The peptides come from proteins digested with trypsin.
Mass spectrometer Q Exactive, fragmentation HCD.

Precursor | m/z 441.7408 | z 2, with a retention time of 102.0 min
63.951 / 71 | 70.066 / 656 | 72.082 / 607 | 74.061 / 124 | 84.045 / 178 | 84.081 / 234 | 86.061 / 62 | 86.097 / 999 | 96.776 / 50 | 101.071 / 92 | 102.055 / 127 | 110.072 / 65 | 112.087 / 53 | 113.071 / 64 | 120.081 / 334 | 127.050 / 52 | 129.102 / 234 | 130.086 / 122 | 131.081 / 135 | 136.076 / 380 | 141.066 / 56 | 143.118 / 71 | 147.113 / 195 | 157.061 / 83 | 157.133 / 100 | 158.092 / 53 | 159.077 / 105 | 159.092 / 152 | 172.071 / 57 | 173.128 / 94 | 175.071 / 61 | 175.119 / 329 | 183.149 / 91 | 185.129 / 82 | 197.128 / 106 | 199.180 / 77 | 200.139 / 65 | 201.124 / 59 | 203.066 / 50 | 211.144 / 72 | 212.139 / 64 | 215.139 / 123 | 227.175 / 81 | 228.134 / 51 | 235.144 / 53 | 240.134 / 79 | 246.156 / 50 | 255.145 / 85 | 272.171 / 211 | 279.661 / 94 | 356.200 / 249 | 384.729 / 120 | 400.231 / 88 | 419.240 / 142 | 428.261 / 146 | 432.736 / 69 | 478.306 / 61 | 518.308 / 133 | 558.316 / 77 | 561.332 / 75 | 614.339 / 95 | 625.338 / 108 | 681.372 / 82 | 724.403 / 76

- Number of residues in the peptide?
  The peptide is 8 residues long.

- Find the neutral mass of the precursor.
  Evaluating 2 × (m/z − 1.00728) gives 881.467 Da.

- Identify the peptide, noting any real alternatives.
  1. GTVM[Oxidation]AFLK - high, 98%

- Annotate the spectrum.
  147.113 = y1 +K, 478.306 = y4 +AFL, 625.338 = y5 +M[Oxidation], 724.403 = y6 +V, 159.077 = b2 +GT, 129.102 = y1-H2O, 130.086 = y1-NH3, 141.066 = b2-H2O, 240.134 = b3-H2O, 131.081 = a2, 432.736 = p-H2O^2, 72.082 = imm. V, 74.061 = imm. T, 84.081 = imm. K-NH3, 86.097 = imm. L/I, 120.081 = imm. F

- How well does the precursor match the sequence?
  A theoretical m/z of 441.7413 puts the error at -1.2 ppm.

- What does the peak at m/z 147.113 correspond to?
  The ion y1 accounts for m/z 147.113: the last residue (K), charge 1+.